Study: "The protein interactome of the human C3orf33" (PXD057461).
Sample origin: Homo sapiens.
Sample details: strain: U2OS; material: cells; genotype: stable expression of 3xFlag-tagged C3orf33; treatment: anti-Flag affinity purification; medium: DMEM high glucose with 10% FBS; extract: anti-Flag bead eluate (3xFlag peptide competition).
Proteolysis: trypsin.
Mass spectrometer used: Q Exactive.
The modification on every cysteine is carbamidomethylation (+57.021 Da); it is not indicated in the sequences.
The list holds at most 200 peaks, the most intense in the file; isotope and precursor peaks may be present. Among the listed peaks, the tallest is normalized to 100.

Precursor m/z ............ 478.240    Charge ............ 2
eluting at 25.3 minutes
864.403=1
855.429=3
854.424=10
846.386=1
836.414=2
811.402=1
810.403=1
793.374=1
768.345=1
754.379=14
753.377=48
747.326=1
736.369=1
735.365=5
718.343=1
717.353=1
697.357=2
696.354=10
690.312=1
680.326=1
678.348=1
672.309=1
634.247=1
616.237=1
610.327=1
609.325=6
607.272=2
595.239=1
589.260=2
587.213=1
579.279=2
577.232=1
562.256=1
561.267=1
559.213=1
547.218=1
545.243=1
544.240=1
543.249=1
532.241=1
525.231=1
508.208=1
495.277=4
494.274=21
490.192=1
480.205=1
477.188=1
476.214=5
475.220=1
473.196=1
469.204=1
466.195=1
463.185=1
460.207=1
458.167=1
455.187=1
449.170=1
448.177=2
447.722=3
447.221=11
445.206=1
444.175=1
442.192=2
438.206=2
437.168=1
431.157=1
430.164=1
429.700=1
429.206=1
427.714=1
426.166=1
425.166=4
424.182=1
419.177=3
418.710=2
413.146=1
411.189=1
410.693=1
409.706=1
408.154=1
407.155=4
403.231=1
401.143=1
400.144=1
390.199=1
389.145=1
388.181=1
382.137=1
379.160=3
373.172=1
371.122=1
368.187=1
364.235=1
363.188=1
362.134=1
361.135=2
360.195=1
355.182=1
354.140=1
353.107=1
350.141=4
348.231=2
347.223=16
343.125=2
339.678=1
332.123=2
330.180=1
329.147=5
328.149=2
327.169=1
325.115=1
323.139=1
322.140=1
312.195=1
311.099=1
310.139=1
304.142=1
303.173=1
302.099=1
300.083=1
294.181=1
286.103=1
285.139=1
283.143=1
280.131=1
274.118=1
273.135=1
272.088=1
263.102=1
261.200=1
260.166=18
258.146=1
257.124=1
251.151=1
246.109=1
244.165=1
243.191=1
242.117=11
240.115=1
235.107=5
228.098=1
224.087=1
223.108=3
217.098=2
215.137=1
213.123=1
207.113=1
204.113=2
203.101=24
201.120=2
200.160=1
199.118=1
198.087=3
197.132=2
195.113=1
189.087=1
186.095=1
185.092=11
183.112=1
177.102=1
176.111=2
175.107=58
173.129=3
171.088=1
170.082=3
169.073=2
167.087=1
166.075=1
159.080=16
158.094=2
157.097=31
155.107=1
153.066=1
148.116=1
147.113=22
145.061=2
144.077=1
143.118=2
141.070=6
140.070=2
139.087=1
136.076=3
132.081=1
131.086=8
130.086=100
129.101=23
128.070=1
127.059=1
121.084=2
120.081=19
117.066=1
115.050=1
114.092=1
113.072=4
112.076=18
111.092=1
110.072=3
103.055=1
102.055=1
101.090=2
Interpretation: TTGSDFSLK - very high, 99%
Modified residues: none; Elemental formula: C41H66N10O16; Calculated mass: 954.4658 Da; Share of listed intensity explained: 56%; Stretches of unproven order: D5-L8
Explained peaks: internal-GS-28 (117.066); imm(F) (120.081); imm(F) 13C (121.084); y1-18 (129.101); y1-17 (130.086); internal-GS (145.061); y1 (147.113); y1 13C (148.116); a2 (175.107); a2 13C (176.111); b2-18 (185.092); b2-18 13C (186.095); b2 (203.101); internal-FS-28 (207.113); internal-FS-18 (217.098); internal-TGS-18 (228.098); internal-FS (235.107); internal-TGS (246.109); internal-DF (263.102); b4-18 (329.147); y6-18^2+ (339.678); internal-TGSD (361.135); y7-18^2+ (368.187); internal-GSDF (407.155); y8-18^2+ (418.710); y8^2+ (427.714); internal-SDFS (437.168); b5-18 (444.175); y5 (609.325); y5 13C (610.327); y6-18 (678.348); y6 (696.354); y6 13C (697.357); y7-18 (735.365); y7-18 13C (736.369); y7 (753.377); y7 13C (754.379); y8-18 (836.414); y8 (854.424); y8 13C (855.429)